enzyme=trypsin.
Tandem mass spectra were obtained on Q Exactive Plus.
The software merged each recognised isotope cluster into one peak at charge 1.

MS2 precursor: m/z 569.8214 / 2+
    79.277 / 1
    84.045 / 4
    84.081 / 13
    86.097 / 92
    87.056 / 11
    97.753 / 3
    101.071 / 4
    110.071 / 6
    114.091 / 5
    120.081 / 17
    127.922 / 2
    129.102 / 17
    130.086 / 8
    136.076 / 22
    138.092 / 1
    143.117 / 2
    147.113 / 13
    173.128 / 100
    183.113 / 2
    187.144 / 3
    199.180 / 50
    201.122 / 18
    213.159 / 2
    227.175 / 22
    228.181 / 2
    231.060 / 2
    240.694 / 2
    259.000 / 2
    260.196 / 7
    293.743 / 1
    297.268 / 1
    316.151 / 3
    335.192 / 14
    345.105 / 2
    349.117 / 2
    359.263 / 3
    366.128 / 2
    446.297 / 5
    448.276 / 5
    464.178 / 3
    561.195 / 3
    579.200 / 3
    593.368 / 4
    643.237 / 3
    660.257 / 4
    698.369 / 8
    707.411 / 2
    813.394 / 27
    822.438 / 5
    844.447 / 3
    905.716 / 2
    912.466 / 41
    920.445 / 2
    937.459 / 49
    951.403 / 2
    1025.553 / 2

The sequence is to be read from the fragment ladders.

Precursor: m/z 569.8214; charge: 2+; neutral mass: 1137.628 Da.

From the C-terminus, the y series, with water plus one proton (19.018) as its origin:
y1 147.113: +128.095 = K
y3 335.192: +188.079 = a mass that would fit G + M, or S + T
y4 448.276: +113.084 = L/I
y6 698.369: +250.093 = a mass that would fit C + F, or S + Y
y7 813.394: +115.025 = D
y8 912.466: +99.072 = V
y9 1025.553: +113.087 = L/I
Gap between the last y ion and the whole peptide (MH+): 113.08 = L/I

Reading, N- to C-terminus: LLVD[gap 250.093]L[gap 188.079]K (unresolved stretches are given as masses). L = Leu or Ile.

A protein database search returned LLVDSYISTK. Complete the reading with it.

250.093 = SY (calculated 250.095)
188.079 = ST (calculated 188.080)
The peptide's calculated mass is 1137.628 Da.

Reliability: confident, 99%
Peaks accounted for: 84.081 K-17 immonium; 86.097 L/I immonium; 129.102 y1-18; 130.086 y1-17; 136.076 Y immonium; 147.113 y1; 173.128 IS-28 internal; 183.113 IS-18 internal; 199.180 a2; 201.122 IS internal; 213.159 LV internal; 227.175 b2; 335.192 y3; 366.128 DSY internal; 448.276 y4; 698.369 y6; 813.394 y7; 912.466 y8; 1025.553 y9